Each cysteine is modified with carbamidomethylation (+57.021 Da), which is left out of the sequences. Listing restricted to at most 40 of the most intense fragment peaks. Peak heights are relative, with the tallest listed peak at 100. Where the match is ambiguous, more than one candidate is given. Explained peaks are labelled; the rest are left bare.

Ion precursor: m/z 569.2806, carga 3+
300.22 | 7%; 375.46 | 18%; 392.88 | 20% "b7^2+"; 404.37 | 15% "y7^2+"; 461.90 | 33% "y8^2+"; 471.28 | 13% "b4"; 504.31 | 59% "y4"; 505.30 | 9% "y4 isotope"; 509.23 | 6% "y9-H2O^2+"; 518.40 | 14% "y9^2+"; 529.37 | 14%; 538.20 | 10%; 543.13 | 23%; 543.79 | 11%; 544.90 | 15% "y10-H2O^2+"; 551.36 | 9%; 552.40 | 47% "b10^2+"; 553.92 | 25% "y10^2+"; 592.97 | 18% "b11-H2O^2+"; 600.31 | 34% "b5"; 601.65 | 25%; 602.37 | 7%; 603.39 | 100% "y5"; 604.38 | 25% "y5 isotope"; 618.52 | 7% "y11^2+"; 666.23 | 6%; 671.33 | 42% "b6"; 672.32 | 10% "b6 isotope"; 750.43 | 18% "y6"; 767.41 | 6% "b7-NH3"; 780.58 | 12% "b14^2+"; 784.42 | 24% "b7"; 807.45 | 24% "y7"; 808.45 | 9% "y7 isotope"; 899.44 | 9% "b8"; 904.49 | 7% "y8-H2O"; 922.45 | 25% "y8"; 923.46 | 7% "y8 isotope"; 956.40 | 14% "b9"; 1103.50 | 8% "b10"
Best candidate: DNQLEALDGFVEDLK 99%
Chemical formula: C74H116N18O28
Precursor mass error: -0.4 ppm
Matched intensity: 84%
Cleavages seen: 9 of 14
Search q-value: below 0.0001
Measured neutral mass: 1704.820 Da
Order taken from the database: D1-L4, E12-L14

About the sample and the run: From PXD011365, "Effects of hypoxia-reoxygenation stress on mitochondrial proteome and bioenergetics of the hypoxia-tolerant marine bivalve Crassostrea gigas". The sample was taken from Magallana gigas. The sample: material: gill mitochondria; extract: phosphoprotein-enriched mitochondrial proteins. Proteins were proteolysed with trypsin. Low-resolution MS/MS; allow 0.5 m/z on fragment masses.